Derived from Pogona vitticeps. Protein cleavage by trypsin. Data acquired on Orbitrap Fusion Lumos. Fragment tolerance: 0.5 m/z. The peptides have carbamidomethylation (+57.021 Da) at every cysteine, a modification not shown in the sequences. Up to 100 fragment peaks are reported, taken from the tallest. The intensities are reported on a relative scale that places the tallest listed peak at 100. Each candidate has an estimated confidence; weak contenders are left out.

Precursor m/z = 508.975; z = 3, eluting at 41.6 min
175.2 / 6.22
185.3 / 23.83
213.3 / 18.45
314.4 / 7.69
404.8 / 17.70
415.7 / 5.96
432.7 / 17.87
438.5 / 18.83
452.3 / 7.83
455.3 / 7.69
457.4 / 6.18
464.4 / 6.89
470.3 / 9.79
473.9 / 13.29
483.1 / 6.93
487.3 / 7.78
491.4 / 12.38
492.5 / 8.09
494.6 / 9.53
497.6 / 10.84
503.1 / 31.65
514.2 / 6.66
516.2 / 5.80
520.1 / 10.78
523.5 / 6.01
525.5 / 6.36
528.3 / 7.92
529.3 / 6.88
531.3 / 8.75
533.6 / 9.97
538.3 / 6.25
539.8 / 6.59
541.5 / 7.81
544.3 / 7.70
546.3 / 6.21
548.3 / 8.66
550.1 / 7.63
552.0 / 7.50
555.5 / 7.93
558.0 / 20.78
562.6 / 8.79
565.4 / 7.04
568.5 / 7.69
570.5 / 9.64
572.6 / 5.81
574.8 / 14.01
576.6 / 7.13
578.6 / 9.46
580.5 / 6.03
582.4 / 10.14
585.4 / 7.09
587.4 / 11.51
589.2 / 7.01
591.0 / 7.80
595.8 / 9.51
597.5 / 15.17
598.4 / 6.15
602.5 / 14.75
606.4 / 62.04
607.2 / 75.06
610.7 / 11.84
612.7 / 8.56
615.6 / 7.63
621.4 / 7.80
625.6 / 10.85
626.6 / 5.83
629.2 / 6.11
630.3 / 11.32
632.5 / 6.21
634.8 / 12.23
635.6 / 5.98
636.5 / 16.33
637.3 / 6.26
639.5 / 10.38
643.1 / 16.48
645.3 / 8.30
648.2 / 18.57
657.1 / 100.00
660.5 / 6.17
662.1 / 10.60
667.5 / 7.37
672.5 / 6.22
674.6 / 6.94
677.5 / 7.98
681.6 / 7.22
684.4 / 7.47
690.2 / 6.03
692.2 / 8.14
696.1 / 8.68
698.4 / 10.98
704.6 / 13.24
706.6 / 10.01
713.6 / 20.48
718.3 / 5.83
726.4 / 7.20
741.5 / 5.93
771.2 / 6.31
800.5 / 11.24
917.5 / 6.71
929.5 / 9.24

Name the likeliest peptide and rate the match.
VLTPGKEGLKNLAGK
Est. probability: 99%

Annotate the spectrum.
b2 = 213.3; b3 = 314.4; y12^3 = 404.8; y13^3 = 438.5; parent-H2O^3 = 503.1; y11^2 = 558.0; y12^2 = 606.4; y6 = 630.3; y13^2 = 657.1; y14^2 = 713.6; y8 = 800.5; y9 = 929.5

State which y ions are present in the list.
y6, y8, y9, y11, y12, y13 and y14.

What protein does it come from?
Vesicular glutamate transporter 2 (SLC17A6, A0A6J0USS8), residues 8 to 22.